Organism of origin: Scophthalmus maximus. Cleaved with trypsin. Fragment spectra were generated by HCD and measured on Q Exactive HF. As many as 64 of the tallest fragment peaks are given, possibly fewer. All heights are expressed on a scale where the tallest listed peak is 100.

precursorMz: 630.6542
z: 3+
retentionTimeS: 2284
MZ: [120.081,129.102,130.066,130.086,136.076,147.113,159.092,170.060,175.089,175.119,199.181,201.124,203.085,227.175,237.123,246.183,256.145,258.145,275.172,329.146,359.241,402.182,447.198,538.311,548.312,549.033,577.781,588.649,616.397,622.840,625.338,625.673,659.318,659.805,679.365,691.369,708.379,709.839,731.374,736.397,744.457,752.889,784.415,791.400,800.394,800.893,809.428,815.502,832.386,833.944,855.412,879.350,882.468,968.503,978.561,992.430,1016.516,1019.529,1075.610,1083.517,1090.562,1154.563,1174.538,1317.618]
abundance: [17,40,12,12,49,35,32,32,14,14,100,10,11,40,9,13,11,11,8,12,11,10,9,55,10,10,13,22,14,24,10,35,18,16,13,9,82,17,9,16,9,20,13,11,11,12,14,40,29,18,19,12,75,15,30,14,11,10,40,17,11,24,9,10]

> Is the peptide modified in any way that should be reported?
Yes, the peptide bears oxidation on M11.

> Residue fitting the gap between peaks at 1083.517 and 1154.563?
The residue mass of alanine (A) is 71.037, which matches the gap of 71.046.

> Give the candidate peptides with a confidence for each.
1. LLSGTTYADLM(ox)PHDLAR | confident, 99%

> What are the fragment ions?
  199.181 a2
  708.379 y6
  136.076 immonium Y
  227.175 b2
  832.386 y15^2+
  1154.563 y10
  855.412 y7
  659.318 y11^2+
  709.839 y12^2+
  1083.517 y9
  736.397 b7
  968.503 y8
  175.119 y1
  577.781 y10^2+
  800.893 y15-CH4SO^2+ M+1
  800.394 y15-CH4SO^2+
  258.145 int LSG
  1090.562 y10-CH4SO
  359.241 y3
  1317.618 y11
  1019.529 y9-CH4SO

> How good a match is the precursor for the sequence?
Referenced to the computed m/z of 630.6524, the error is +2.9 ppm.